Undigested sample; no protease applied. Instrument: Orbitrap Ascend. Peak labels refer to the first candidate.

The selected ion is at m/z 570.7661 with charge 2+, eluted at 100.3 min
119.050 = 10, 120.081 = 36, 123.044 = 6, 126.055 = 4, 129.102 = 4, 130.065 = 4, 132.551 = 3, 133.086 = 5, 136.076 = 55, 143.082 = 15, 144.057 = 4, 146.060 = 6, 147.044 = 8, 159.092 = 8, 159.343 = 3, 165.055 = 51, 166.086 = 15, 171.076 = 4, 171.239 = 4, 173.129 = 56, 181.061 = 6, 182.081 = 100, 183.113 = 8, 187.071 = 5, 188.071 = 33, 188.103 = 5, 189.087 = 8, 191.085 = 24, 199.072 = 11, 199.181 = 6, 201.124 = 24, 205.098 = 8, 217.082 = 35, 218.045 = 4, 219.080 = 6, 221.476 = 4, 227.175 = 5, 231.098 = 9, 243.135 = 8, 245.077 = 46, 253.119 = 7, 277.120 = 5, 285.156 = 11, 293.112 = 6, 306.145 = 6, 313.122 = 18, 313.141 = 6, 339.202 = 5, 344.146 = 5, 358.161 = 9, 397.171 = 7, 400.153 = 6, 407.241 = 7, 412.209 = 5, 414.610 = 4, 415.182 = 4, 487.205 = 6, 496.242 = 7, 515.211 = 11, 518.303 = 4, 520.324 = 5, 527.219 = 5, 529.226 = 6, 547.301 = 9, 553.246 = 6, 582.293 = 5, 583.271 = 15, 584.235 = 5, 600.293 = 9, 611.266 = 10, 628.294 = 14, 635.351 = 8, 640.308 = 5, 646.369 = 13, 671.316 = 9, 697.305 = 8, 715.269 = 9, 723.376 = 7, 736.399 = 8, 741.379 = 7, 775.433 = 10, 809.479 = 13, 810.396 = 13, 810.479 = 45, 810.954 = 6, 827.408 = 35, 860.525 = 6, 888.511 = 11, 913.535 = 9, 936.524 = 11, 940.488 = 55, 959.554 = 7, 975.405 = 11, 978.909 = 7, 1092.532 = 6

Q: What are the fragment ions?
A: imm Y at 136.076, y1 at 182.081, a2 at 217.082, b2 at 245.077, internal NGL at 285.156, y2 at 313.122, b3 at 344.146, y3 at 400.153, b5 at 515.211, b6-17 at 611.266, b6 at 628.294, b7 at 741.379, b8-18 at 810.396

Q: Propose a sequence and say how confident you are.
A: DEVNGLISMY
Est. probability: 99%
Other contenders: nothing close

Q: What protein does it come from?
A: 116 kDa U5 small nuclear ribonucleoprotein component (EFTUD2, Q15029), residues 283 to 292.

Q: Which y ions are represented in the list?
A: y1, y2 and y3.